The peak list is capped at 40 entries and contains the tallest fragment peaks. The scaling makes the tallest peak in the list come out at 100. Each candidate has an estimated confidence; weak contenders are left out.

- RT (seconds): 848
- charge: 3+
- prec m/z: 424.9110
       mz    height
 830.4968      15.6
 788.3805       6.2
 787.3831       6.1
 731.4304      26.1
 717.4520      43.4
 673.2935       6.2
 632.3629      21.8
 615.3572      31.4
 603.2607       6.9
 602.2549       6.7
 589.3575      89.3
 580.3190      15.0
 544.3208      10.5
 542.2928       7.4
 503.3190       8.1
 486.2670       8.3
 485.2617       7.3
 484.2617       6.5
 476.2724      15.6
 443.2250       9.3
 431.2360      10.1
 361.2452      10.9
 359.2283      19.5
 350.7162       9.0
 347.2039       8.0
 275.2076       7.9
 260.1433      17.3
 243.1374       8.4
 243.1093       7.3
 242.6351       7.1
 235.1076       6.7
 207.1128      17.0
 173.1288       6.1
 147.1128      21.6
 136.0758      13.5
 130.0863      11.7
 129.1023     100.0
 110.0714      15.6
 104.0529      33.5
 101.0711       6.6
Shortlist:
1. LSNQVVEEVKK	99%
Mods: none
Mass error: +2.1 ppm
Matched intensity: 38%
Cleavages seen: 7 of 10
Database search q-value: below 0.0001
Explained peaks: y1 (147.1128); y2 (275.2076); y4 (503.3190); y5 (632.3629); y6 (731.4304); y7 (830.4968); y10^2 (580.3190); b4 (443.2250); b5 (542.2928); y1-H2O (129.1023); y1-NH3 (130.0863); a2 (173.1288); imm. Q (101.0711)
Looks chimeric with: MKIDTIK, 2+, precursor 424.75. Ions: b2 (260.1433); y3 (361.2452); y4 (476.2724); y5 (589.3575); y6 (717.4520)

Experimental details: The study's record names Cellulophaga lytica and Pseudosulfitobacter pseudonitzschiae. Sample details: material: cells from agar colonies; medium: RMAR agar (1.2% agar). Protease for the digest: trypsin. Spectra were acquired by HCD fragmentation; the instrument was Orbitrap Exploris 480.